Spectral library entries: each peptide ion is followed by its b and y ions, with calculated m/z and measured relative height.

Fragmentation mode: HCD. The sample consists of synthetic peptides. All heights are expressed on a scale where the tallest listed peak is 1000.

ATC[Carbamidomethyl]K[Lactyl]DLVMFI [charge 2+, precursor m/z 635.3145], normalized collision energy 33
410.211 / 38 "y3"
279.170 / 1000 "y2"
173.092 / 59 "b2"
132.102 / 208 "y1"

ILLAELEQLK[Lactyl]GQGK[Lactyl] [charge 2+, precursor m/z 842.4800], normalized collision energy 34
1457.785 / 159 "y12"
1344.701 / 445 "y11"
1273.663 / 298 "y10"
1144.621 / 335 "y9"
1031.537 / 365 "y8"
540.339 / 137 "b5"
411.297 / 64 "b4"
340.259 / 234 "b3"
227.175 / 1000 "b2"

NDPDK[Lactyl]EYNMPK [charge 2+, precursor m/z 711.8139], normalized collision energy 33
1193.551 / 230 "y9"
1096.498 / 261 "y8"
934.379 / 171 "b7"
781.355 / 173 "y6"
652.312 / 215 "y5"
597.279 / 379 "y9 2+"
244.166 / 714 "y2"
230.077 / 416 "b2"
147.113 / 1000 "y1"

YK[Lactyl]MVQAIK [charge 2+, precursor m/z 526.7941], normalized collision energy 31
906.475 / 4 "b7"
889.518 / 184 "y7"
793.391 / 91 "b6"
722.354 / 94 "b5"
689.401 / 1000 "y6"
594.296 / 39 "b4"
558.361 / 221 "y5"
495.227 / 93 "b3"
459.293 / 162 "y4"
445.262 / 72 "y7 2+"
364.187 / 417 "b2"
361.681 / 21 "b5 2+"
331.234 / 194 "y3"
260.197 / 130 "y2"
230.150 / 6 "y4 2+"
147.113 / 476 "y1"